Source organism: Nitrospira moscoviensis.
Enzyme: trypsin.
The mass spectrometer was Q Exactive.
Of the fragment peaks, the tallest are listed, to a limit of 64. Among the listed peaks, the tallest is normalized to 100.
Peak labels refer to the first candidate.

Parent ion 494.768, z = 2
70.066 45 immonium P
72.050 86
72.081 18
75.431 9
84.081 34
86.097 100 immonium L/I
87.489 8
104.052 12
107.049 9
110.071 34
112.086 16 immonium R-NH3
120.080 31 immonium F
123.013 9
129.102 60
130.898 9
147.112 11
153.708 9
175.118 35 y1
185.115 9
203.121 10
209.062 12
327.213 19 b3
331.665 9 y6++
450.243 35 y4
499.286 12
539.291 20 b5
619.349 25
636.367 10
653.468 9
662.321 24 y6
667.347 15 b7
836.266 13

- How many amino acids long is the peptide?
  It contains 9 residues.

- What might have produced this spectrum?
  LGRPDAGFR
Confidence: 0.99
Could also be: none

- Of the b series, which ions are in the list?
  b3, b5 and b7.

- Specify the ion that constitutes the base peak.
  m/z 86.097 is identified as immonium L/I, representing the immonium ion of leucine or isoleucine.

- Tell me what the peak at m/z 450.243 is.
  m/z 450.243 is identified as y4, representing the last 4 residues (AGFR), charge 1+.

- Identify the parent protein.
  Dihydrofolate synthase/folylpolyglutamate synthase (folC, A0A0K2GAG2), residues 34 to 42.